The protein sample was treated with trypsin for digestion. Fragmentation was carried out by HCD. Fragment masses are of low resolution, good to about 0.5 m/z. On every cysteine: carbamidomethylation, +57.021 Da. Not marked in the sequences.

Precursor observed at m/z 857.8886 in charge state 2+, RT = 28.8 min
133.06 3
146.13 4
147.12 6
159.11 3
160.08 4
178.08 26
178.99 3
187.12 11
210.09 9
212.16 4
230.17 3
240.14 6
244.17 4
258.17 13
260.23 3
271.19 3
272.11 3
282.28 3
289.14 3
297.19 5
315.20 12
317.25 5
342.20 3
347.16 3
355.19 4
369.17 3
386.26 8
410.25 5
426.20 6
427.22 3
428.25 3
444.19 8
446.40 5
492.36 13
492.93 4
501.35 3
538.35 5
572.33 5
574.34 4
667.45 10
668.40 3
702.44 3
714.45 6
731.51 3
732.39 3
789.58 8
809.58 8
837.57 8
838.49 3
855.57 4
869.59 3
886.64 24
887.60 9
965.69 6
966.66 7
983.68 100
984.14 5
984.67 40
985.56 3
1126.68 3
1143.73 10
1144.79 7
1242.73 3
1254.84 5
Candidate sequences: {"ADAGEQCPPSQQEGLK": 0.99}
PTMs: only the fixed ones | Mass error: -0.1 ppm | Share of listed intensity explained: 58% | Cleavages seen: 14 of 15 | Neutral mass: 1713.763 Da | Order not shown by the fragments: A1-D2
Marked peaks:
133.06 3 unassigned
146.13 4 unassigned
147.12 6 y1
159.11 3 a2
160.08 4 unassigned
178.08 26 unassigned
178.99 3 unassigned
187.12 11 b2
210.09 9 unassigned
212.16 4 unassigned
230.17 3 a3
240.14 6 b3-H2O
244.17 4 unassigned
258.17 13 b3
260.23 3 y2
271.19 3 unassigned
272.11 3 unassigned
282.28 3 unassigned
289.14 3 unassigned
297.19 5 b4-H2O
315.20 12 b4
317.25 5 y3
342.20 3 unassigned
347.16 3 unassigned
355.19 4 unassigned
369.17 3 unassigned
386.26 8 unassigned
410.25 5 unassigned
426.20 6 b5-H2O
427.22 3 unassigned
428.25 3 unassigned
444.19 8 b5
446.40 5 y4
492.36 13 y9^2+
492.93 4 unassigned
501.35 3 unassigned
538.35 5 unassigned
572.33 5 b6
574.34 4 y5
667.45 10 unassigned
668.40 3 unassigned
702.44 3 y6
714.45 6 b7-H2O
731.51 3 unassigned
732.39 3 unassigned
789.58 8 y7
809.58 8 unassigned
837.57 8 unassigned
838.49 3 unassigned
855.57 4 unassigned
869.59 3 y8-NH3
886.64 24 y8
887.60 9 y8 13C
965.69 6 y9-H2O
966.66 7 y9-NH3
983.68 100 y9
984.14 5 unassigned
984.67 40 unassigned
985.56 3 unassigned
1126.68 3 y10-NH3
1143.73 10 y10
1144.79 7 y10 13C
1242.73 3 unassigned
1254.84 5 unassigned